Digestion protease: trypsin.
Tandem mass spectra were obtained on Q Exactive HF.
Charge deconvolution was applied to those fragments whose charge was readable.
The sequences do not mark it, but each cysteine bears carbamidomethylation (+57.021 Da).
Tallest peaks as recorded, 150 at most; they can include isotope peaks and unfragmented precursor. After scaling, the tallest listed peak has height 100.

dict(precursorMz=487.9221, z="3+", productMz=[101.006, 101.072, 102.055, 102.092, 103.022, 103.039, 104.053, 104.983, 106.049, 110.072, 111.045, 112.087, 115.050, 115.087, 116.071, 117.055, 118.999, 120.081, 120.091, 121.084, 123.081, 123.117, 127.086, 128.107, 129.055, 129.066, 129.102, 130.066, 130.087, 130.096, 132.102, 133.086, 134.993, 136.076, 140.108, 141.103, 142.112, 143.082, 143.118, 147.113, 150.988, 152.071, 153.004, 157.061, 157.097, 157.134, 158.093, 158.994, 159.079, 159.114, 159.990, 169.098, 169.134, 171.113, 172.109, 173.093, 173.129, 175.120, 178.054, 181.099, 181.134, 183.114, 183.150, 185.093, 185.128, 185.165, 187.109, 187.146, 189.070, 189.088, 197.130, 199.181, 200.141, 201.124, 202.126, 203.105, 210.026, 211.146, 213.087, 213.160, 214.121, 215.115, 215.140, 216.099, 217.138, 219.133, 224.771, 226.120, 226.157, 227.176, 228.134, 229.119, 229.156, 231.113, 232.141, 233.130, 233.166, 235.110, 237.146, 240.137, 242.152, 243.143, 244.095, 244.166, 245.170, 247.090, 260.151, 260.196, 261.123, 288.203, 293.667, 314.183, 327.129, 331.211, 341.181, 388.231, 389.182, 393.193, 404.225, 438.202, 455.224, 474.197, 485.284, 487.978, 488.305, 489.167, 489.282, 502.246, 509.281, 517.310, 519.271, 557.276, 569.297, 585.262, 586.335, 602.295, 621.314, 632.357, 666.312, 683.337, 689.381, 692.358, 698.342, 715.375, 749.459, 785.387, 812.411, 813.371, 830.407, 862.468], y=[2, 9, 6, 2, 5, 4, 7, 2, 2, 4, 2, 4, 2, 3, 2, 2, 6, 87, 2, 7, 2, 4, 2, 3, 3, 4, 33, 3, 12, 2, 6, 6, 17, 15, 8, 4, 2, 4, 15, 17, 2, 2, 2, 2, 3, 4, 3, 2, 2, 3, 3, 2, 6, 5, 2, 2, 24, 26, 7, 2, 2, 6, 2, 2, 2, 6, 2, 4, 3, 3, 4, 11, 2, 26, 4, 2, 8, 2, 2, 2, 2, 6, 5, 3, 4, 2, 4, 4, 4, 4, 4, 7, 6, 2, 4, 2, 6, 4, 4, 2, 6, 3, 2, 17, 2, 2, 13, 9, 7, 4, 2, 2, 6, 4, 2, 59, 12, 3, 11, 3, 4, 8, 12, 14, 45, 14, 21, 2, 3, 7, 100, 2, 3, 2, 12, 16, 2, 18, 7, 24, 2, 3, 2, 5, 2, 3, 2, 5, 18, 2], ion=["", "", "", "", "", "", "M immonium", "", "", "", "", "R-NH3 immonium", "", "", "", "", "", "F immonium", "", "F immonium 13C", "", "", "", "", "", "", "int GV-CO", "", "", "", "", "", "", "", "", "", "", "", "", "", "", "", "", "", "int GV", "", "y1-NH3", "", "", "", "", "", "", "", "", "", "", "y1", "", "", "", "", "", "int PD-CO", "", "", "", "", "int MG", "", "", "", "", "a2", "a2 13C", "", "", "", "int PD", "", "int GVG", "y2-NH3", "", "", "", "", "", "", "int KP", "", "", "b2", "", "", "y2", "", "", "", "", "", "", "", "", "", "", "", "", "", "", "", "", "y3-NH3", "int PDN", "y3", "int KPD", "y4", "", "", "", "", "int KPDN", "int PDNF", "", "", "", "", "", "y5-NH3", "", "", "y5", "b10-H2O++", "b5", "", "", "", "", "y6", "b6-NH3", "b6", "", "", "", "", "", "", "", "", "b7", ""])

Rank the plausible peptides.
DIKPDNFLMGVGR
Estimated confidence: high

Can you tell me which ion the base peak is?
The annotation at m/z 519.271 is y5, which stands for the last 5 residues (MGVGR), charge 1+.